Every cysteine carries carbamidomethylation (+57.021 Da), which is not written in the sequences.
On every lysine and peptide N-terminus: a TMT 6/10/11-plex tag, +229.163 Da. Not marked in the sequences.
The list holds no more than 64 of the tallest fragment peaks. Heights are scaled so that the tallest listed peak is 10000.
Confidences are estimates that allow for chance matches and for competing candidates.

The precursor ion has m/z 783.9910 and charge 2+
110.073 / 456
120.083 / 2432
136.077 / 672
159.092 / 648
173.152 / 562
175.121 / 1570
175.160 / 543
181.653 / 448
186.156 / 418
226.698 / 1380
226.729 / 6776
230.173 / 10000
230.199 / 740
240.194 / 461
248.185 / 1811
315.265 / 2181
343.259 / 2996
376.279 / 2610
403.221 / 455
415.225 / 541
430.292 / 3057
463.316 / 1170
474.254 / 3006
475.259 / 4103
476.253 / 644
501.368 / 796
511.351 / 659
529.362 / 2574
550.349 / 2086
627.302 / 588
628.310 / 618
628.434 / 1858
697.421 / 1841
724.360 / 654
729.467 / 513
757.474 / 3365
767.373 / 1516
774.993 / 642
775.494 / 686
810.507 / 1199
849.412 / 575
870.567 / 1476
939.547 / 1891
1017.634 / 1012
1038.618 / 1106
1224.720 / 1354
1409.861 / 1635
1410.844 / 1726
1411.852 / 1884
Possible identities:
1. LSVVELFSSK (prob. 99%)
Modifications: only the fixed ones | Theoretical neutral mass: 1565.9434 Da | Precursor error: +15.3 ppm | Intensity explained: 58% | Bond coverage: 9 of 9
Identified fragments: {"120.08": "Imm-F", "230.17": "tag ion", "315.27": "a1", "343.26": "b1", "376.28": "y1", "415.23": "int(SVVE)", "430.29": "b2", "463.32": "y2", "501.37": "a3", "511.35": "b3-H2O", "529.36": "b3", "550.35": "y3", "628.43": "b4", "697.42": "y4", "757.47": "b5", "774.99": "precursor-H2O++", "775.49": "precursor-H2O++ iso1", "810.51": "y5", "870.57": "b6", "939.55": "y6", "1017.63": "b7", "1038.62": "y7", "1224.72": "y9"}

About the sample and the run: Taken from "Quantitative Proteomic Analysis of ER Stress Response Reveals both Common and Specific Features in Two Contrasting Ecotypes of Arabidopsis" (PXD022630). The sample under study is from Arabidopsis thaliana. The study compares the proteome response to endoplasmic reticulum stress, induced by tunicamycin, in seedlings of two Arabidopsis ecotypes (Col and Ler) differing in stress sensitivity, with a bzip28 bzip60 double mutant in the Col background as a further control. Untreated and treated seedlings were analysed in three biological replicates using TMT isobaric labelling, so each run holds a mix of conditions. Sample details: material: whole seedlings. Digestion: trypsin. Instrument: Q Exactive, HCD.